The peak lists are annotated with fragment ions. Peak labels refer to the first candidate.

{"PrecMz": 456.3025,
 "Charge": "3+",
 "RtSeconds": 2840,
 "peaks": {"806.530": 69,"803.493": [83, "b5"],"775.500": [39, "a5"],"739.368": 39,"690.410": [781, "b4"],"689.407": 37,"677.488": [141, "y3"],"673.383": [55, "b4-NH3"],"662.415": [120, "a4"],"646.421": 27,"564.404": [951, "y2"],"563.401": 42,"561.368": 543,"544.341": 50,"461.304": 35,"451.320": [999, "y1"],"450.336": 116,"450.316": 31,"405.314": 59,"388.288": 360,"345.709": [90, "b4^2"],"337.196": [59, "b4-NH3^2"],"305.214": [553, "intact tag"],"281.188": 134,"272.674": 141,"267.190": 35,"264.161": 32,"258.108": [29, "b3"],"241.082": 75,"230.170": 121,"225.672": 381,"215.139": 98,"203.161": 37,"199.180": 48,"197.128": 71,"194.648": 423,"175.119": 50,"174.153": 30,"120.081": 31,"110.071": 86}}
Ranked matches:
1. AEGK(tmtpro)IIK(tmtpro) (moderate)
2. (tmtpro)-IGQSLLK(tmtpro) (very weak)
Different peptides fit this precursor.
Measured neutral mass: 1365.886 Da

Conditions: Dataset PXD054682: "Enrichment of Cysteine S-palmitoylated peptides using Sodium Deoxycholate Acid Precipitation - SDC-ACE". Organisms in this study: Acyrthosiphon pisum and Mus musculus. Sample conditions: material: tissue membrane protein fraction (pooled TMT mix of six tissues); tmt channels: kidney, heart, brain, liver, brown adipose tissue, white adipose tissue (2 replicates each), tissue mixture; extract: SDC-ACE enriched de-palmitoylated peptides; method: TMTpro labelling, high pH RP fractionation, Orbitrap Exploris 480, HCD; fraction: high pH fraction 04. The digestion used trypsin. MS/MS fragmentation: HCD.